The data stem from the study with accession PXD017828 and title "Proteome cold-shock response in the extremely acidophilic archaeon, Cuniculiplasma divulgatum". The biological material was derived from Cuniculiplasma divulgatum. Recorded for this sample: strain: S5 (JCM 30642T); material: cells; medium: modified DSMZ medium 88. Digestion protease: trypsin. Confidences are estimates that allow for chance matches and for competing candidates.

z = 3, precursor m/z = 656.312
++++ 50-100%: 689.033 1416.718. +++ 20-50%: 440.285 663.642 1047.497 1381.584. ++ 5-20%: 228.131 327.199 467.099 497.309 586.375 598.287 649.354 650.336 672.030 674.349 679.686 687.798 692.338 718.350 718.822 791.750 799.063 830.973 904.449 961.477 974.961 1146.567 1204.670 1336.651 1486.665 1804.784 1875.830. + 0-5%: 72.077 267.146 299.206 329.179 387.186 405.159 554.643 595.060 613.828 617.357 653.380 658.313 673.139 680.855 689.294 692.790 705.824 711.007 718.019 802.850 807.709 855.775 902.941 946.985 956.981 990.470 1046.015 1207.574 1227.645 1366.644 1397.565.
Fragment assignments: y8+ = 990.47, y9+ = 1047.50, y10+ = 1146.57, y12+ = 1366.64, b7+ = 658.31
Hits:
* IAEATDGYVGADLENLC[+57.0215]R	90%
Formula: C82H131N23O31S
Cleavages seen: 5 of 17
Protein match: CDC48 family ATPase of the AAA+ class (CPM_1373, A0A1N5VHI1)
Residues: 665-682
Species: Cuniculiplasma divulgatum